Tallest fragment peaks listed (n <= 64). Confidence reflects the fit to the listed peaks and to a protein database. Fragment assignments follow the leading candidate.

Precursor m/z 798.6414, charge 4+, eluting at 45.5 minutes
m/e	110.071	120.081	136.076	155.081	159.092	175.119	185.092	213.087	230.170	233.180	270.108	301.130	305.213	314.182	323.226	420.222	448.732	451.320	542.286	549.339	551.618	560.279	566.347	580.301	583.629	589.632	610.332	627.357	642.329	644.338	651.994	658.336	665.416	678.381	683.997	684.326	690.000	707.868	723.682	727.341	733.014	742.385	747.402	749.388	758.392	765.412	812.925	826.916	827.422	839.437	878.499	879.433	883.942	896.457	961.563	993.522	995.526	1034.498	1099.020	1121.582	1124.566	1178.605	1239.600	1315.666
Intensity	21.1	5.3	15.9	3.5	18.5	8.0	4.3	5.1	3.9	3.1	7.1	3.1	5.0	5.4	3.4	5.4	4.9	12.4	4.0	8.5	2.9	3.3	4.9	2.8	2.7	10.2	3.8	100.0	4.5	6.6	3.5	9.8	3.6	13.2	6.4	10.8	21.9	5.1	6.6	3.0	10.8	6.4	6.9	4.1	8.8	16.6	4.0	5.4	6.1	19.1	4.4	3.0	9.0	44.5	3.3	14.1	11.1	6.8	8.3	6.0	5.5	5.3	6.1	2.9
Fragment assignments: 175.119 is y1, 627.357 is y5, 314.182 is y5++, 742.385 is y6, 839.437 is y7, 420.222 is y7++, 896.457 is y8, 448.732 is y8++, 995.526 is y9, 1124.566 is y10, 1239.600 is y11, 549.339 is b2, 678.381 is b3, 765.412 is b4, 878.499 is b5, 993.522 is b6, 1121.582 is b7, 1178.605 is b8, 1315.666 is b9, 658.336 is b9++, 707.868 is b10++, 758.392 is b11++, 826.916 is b12++, 551.618 is b12+++, 883.942 is b13++, 589.632 is b13+++, 1034.498 is b15++, 690.000 is b15+++, 1099.020 is b16++, 733.014 is b16+++, 610.332 is y5-NH3, 879.433 is y8-NH3, 747.402 is b4-H2O, 749.388 is b11-H2O++, 155.081 is int GP, 185.092 is int PD-CO, 213.087 is int PD, 270.108 is int GPD, 301.130 is int NW, 110.071 is imm. H, 120.081 is imm. F, 159.092 is imm. W, 305.213 is whole tag, 827.422 is b12++ M+1
What it could be:
1. [TMTpro]-PFESIDQGHVTHNWDEVGPDPNQLR (confidence 99%)
Elemental formula: C134[13C]7H208N38[15N]2O45
Monoisotopic mass: 3190.5393 Da
Precursor mass error: -0.9 ppm
Intensity explained: 82%
From protein: Homogentisate 1,2-dioxygenase (Hgd, O09173)
Location: 72-96
Species: Mus musculus
Observed mass: 3190.536 Da
Residues the ladder does not order: P1-F2, P21-L24

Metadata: The biological source of the sample is Mus musculus. Conditions of this sample: extract: streptavidin-enriched biotinylated proteins; fraction: fraction 4. Protease: trypsin. Frag. method: HCD.